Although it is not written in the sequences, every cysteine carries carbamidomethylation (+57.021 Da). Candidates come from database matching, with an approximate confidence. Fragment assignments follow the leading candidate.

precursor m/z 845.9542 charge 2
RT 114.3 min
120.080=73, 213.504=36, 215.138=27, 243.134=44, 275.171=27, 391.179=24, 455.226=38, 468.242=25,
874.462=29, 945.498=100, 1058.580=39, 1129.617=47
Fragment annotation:
| m/z | ion |
|---|---|
| 275.171 | y3 |
| 874.462 | y9 |
| 945.498 | y10 |
| 1058.580 | y11 |
| 1129.617 | y12 |
| 243.134 | b2 |
| 215.138 | a2 |
| 120.080 | immonium F |
Rank 1: ELFTAALADVQASVAGK (90%)
Elemental formula: C75H123N19O25
Calculated monoisotopic mass: 1689.8938 Da
Error: +0.1 ppm
Explained intensity: 76%
Backbone bonds with an ion: 6 of 16
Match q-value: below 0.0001
Observed mass: 1689.894 Da
Residues the ladder does not order: E1-L2, F3-A5, D9-V14, A15-K17

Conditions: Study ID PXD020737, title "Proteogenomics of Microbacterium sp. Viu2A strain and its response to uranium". The sample material stems from Microbacterium sp. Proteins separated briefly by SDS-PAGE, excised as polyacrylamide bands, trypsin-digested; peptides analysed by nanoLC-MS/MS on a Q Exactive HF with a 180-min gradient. The sample: strain: Viu2A. For digestion, trypsin was used. Instrument for these spectra: Q Exactive HF.